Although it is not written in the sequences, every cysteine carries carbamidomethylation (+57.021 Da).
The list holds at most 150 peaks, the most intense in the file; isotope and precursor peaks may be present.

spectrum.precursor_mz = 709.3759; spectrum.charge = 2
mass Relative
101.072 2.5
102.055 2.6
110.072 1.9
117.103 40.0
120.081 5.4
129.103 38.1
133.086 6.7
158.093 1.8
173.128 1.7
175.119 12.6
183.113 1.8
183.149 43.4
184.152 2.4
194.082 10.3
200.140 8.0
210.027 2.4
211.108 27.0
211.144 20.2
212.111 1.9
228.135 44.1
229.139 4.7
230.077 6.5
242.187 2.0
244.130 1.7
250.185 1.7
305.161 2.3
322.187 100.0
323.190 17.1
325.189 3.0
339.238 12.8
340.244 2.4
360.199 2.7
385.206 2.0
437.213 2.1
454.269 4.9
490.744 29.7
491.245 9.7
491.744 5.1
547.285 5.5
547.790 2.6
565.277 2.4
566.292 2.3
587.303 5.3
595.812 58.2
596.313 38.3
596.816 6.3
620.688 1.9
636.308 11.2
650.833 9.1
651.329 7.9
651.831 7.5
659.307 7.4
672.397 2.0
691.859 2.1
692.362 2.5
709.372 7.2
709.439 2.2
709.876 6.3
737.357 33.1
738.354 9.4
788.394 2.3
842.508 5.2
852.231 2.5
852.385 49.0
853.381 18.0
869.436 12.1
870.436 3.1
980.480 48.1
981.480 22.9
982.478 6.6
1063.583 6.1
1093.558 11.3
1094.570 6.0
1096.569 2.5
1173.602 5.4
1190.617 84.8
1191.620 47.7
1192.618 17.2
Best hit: VQPIKDTAQDFR
Est. probability: 99%
Not ruled out: nothing close
Formula: C62H100N18O20
Calculated monoisotopic mass: 1416.7361 Da
Precursor mass error: +0.8 ppm
Intensity explained: 83%
Bonds covered: 10 of 11
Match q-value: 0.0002
Protein match: E3 ubiquitin-protein ligase TRIM35 (Trim35, Q8C006)
Location: 134-145
Neutral mass: 1416.737 Da
What each peak is:
immonium Q 101.072
immonium F 120.081
y1-NH3 158.093
y1 175.119
internal PI-CO 183.149
internal PI-CO 13C 184.152
a2 200.140
b2-NH3 211.108
internal PI 211.144
b2-NH3 13C 212.111
b2 228.135
b2 13C 229.139
internal IK 242.187
internal KD 244.130
y2-NH3 305.161
y2 322.187
y2 13C 323.190
b3 325.189
internal PIK 339.238
internal PIK 13C 340.244
y3 437.213
internal PIKD 454.269
y8++ 490.744
y8++ 13C 491.245
y8++ 13C2 491.744
y9++ 547.285
y9++ 13C 547.790
y4 565.277
y10-NH3++ 587.303
y10++ 595.812
y10++ 13C 596.313
y10++ 13C2 596.816
y5 636.308
y11-H2O++ 650.833
y11-H2O++ 13C 651.329
y11-H2O++ 13C2 651.831
precursor++ 709.372
precursor++ 13C 709.876
y6 737.357
y7 852.385
y7 13C 853.381
y8 980.480
y8 13C 981.480
y8 13C2 982.478
y9 1093.558
y9 13C 1094.570
b10 1096.569
y10 1190.617
y10 13C 1191.620
y10 13C2 1192.618

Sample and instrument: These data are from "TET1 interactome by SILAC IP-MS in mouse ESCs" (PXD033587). Organism of origin: Mus musculus. The sample: material: embryonic stem cells; silac mix: Tet1 FLAG IP (light) vs empty vector IP (heavy). Protease used: trypsin. For these measurements the instrument was LTQ Orbitrap Velos and fragmentation was done by HCD.